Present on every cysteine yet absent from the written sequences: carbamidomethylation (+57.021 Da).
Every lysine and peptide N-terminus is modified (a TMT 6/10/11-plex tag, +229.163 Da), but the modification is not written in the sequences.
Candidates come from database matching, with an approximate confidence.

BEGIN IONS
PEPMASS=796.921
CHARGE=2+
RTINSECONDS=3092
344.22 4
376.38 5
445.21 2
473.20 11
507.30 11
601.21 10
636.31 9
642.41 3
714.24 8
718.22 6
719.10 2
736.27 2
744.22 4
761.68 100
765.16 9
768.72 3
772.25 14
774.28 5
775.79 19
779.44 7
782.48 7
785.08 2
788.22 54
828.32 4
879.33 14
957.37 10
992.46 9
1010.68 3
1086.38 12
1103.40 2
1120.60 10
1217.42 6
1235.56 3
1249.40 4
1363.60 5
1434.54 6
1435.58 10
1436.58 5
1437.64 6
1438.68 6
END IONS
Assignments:
mz,ion
507.30,y2
636.31,y3
765.16,y4
879.33,y5
992.46,y6
1120.60,y7
1249.40,y8
344.22,b1
473.20,b2
601.21,b3
714.24,b4
828.32,b5
957.37,b6
1086.38,b7
1217.42,b8
1103.40,y7-NH3
445.21,a2
788.22,parent-H2O 2+
Candidates: {"NEQINEEMK": "very strong, 99%"}
Modifications: only the fixed ones
Elemental formula: C61[13C]8H115N15[15N]2O23S
Calculated mass: 1591.8282 Da
Cleavages seen: 8 of 8
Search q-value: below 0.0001
Organism: Mus musculus
Order not shown by the fragments: none

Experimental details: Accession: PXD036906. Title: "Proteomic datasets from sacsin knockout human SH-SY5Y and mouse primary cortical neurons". organism=Mus musculus. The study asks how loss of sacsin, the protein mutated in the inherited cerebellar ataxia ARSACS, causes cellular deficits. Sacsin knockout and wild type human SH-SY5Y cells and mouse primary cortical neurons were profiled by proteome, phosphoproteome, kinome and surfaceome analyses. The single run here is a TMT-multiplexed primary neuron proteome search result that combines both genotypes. Protein cleavage by trypsin. Dissociation method: CID. Fragment tolerance: 0.5 m/z.